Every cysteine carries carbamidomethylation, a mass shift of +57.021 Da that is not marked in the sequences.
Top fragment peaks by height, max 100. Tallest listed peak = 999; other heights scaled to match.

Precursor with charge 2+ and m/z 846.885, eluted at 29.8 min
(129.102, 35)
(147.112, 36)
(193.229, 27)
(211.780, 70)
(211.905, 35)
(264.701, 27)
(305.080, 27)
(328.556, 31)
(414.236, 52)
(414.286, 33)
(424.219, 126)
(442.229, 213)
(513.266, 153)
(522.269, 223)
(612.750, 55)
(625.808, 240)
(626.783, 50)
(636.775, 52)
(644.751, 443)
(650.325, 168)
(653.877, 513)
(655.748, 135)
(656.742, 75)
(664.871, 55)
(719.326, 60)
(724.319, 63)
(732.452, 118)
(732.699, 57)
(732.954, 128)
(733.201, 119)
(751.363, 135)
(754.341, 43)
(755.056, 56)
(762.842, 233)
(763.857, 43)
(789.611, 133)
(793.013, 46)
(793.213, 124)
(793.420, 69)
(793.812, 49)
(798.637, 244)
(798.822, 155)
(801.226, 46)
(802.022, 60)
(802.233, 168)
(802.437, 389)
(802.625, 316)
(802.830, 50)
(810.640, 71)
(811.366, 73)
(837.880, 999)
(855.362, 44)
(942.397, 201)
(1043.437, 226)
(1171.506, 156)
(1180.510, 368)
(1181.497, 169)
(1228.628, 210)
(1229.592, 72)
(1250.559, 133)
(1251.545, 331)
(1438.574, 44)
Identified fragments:
ion	m/z
precursor-18(2+)	837.880
y11	1180.510
y12	1251.545
y15(2+)	762.842
y10	1043.437
y5	522.269
b5	442.229
y9	942.397
b7	650.325
b12	1171.506
b6	513.266
b8	751.363
b5-18	424.219
y16(2+)	811.366
y7	724.319
y14(2+)	719.326
a5	414.236
y8	855.362
y15-17(2+)	754.341
y1	147.112
y1-18	129.102
Proposed sequence: APSSVAHTSMSDNGGFK (99%)
Mods: none | Chemical formula: C70H109N21O26S | Intensity explained: 44% | Source protein: U5 small nuclear ribonucleoprotein TSSC4 (TSSC4, Q9Y5U2) | Organism: Homo sapiens

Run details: The biological source of the sample is Homo sapiens. Enzyme used for proteolysis: trypsin. Peptide fragmentation: HCD.